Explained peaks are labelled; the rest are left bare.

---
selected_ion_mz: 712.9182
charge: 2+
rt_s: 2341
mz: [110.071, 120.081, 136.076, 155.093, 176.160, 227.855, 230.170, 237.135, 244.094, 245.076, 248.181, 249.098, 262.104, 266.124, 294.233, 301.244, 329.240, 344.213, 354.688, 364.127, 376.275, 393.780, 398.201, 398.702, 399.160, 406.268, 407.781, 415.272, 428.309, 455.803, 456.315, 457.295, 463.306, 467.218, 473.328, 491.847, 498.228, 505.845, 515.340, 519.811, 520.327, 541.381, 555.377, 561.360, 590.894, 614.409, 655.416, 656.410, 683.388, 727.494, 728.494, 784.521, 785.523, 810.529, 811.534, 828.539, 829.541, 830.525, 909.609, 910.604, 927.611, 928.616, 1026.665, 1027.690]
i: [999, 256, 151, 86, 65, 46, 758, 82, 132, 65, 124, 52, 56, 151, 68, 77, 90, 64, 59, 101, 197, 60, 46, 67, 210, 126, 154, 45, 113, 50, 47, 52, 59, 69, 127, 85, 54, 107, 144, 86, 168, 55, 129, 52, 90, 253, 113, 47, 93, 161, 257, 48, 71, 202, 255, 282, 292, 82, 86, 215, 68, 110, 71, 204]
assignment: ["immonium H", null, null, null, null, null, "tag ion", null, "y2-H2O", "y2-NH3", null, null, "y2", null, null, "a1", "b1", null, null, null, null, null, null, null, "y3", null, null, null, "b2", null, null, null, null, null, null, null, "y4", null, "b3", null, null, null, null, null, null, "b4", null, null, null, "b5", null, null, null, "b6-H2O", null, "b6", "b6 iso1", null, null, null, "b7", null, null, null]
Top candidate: (tmt)-VVSVLTVVHQD (confidence 0.99)
Modified residues: a TMT 6/10/11-plex tag on the N-terminus
Molecular formula: C61[13C]4H110N15[15N]O19
Theoretical neutral mass: 1423.8238 Da
Backbone bonds with an ion: 9 of 10
Cleavage: one end was not made by the enzyme

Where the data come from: Source organism: Homo sapiens. Experimental condition: material: vitreous humor. The protease used was trypsin. Recorded with HCD fragmentation (instrument: Orbitrap Exploris 480).